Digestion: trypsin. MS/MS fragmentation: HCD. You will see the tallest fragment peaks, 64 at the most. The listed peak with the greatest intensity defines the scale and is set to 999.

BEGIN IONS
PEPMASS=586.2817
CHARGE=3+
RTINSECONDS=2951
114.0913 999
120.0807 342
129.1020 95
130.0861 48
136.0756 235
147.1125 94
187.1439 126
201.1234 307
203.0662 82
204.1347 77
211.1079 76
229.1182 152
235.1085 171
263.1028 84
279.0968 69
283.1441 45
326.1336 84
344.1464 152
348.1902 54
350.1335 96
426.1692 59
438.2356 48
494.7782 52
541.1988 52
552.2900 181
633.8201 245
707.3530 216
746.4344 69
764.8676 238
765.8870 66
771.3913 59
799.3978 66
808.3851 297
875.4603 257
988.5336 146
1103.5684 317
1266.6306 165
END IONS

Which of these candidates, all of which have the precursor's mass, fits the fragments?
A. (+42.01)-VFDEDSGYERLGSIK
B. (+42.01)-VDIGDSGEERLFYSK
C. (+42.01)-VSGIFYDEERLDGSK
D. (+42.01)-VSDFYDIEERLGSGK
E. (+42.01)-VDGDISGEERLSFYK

Pick D, (+42.01)-VSDFYDIEERLGSGK.

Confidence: very high
Fragment ions: 147.1125 [y1]; 204.1347 [y2]; 348.1902 [y4]; 875.4603 [y8]; 438.2356 [y8++]; 988.5336 [y9]; 494.7782 [y9++]; 1103.5684 [y10]; 552.2900 [y10++]; 1266.6306 [y11]; 633.8201 [y11++]; 707.3530 [y12++]; 764.8676 [y13++]; 808.3851 [y14++]; 229.1182 [b2]; 344.1464 [b3]; 129.1020 [y1-H2O]; 130.0861 [y1-NH3]; 211.1079 [b2-H2O]; 326.1336 [b3-H2O]; 114.0913 [a1]; 201.1234 [a2]; 203.0662 [SD internal]; 235.1085 [DF-CO internal]; 263.1028 [DF internal]; 279.0968 [YD internal]; 350.1335 [SDF internal]; 426.1692 [DFY internal]; 120.0807 [F immonium]; 136.0756 [Y immonium]